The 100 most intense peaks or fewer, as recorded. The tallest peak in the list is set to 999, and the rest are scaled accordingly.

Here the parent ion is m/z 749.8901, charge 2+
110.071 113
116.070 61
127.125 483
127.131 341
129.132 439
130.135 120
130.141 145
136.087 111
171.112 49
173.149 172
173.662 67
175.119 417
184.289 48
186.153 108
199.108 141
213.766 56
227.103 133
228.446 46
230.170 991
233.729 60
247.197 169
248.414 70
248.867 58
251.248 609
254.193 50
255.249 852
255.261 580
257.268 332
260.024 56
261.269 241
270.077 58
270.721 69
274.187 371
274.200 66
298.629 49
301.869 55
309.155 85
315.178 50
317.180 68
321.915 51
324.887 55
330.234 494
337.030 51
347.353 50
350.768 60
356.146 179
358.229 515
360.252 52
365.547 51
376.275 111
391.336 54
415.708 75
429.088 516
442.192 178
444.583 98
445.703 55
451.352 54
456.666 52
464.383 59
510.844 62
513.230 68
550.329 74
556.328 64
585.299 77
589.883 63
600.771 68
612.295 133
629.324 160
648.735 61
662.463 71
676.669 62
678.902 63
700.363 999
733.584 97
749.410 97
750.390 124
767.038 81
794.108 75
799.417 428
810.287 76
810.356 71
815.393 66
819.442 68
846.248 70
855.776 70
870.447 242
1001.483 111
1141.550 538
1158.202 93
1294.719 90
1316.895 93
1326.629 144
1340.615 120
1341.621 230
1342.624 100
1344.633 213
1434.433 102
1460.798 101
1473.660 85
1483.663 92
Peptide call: [TMT6plex]-QPTQDAPEEVR 99%
Mods: a TMT 6/10/11-plex tag on the N-terminus | Error: +2.0 ppm | Share of listed intensity explained: 45% | Bond coverage: 7 of 10 | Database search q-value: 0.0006 | From protein: CWC15 spliceosome associated protein homolog (A0A3Q2D1E1) | Protein's organism: Cyprinodon variegatus | Stretches of unproven order: P2-T3, P7-E9
Identified fragments: y6 (700.363); intact tag (230.170); y10 (1141.550); b1 (358.229); a1 (330.234); reporter ion (127.125); reporter ion (129.132); b5 (799.417); y1 (175.119); y2 (274.187); reporter ion (127.131); b6 (870.447); internal-PEE (356.146); internal-PTQD (442.192); y5 (629.324); reporter ion (130.141); y5-17 (612.295); reporter ion (130.135); internal-PTQDA (513.230); y7 (815.393); b3 (556.328)

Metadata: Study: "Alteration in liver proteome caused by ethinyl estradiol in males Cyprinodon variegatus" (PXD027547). The material is from Cyprinodon variegatus. Experimental condition: run type: fraction series; material: liver; sex: male; TMT mix: 5 ethinyl estradiol 100 ng/L pools and 5 solvent control (DMSO) pools; time: 7 days exposure. Proteins were digested with trypsin. Spectra from LTQ Orbitrap Elite.